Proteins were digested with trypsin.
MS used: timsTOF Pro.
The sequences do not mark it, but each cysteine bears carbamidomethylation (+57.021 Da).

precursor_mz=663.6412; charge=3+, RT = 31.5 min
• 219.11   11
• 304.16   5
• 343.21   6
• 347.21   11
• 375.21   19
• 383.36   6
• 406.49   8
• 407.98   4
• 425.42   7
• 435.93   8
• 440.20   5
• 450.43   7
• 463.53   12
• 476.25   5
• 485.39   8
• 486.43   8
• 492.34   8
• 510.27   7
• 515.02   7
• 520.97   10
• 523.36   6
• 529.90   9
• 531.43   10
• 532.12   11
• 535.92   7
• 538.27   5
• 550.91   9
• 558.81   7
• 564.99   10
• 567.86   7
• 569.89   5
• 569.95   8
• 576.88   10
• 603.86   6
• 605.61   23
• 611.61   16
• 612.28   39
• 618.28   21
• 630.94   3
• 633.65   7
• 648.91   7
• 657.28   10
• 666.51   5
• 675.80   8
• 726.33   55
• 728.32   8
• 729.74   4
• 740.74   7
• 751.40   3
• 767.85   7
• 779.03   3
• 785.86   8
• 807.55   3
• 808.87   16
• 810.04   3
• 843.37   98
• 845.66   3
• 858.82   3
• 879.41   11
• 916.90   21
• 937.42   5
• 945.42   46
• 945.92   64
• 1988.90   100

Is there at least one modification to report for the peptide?
No, there is none to report.

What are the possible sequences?
1. VGFAYTDTDRENYNPAR - 0.99

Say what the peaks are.
| m/z | ion |
|---|---|
| 1988.90 | precursor |
| 843.37 | y14++ |
| 945.92 | y16++ isotope |
| 726.33 | y12++ |
| 945.42 | y16++ |
| 916.90 | y15++ |
| 618.28 | y10++ |
| 375.21 | b4 |
| 675.80 | y11++ |
| 510.27 | a5 |
| 343.21 | y3 |
| 538.27 | b5 |
| 304.16 | b3 |

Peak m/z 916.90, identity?
The signal at m/z 916.90 corresponds to y15++, namely the last 15 residues (FAYTDTDRENYNPAR), charge 2+.

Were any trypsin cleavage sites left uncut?
1 in total, after R10.

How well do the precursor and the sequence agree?
A theoretical m/z of 663.6414 puts the error at -0.3 ppm.

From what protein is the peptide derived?
Vitamin B12 receptor (CCNA_01826, A0A0H3C7I0), residues 295 to 311.